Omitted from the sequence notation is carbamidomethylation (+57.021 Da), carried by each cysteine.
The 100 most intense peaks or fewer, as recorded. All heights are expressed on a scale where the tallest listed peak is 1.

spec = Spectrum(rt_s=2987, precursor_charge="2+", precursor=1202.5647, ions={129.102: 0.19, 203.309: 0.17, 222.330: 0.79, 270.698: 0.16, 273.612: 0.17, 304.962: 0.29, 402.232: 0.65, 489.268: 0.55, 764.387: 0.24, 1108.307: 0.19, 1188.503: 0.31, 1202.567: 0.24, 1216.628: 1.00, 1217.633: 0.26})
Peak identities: y4 402.232 | y5 +S 489.268 | y7 +QF 764.387 | y11 1216.628 | b10 1188.503 | y1-H2O 129.102 | parent++ 1202.567 | y11 isotope 1217.633
Interpretation: KENCPACSQLPQNIQFSPSAK
Match confidence: 0.60
Other candidates: -

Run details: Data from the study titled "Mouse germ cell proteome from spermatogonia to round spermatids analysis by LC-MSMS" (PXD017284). The material is from Mus musculus. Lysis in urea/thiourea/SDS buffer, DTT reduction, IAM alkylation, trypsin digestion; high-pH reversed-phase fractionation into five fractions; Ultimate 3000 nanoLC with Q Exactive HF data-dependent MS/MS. Conditions of this sample: material: male germ cells; fraction: fraction 4. Protease: trypsin. Recorded with HCD fragmentation (instrument: Q Exactive HF).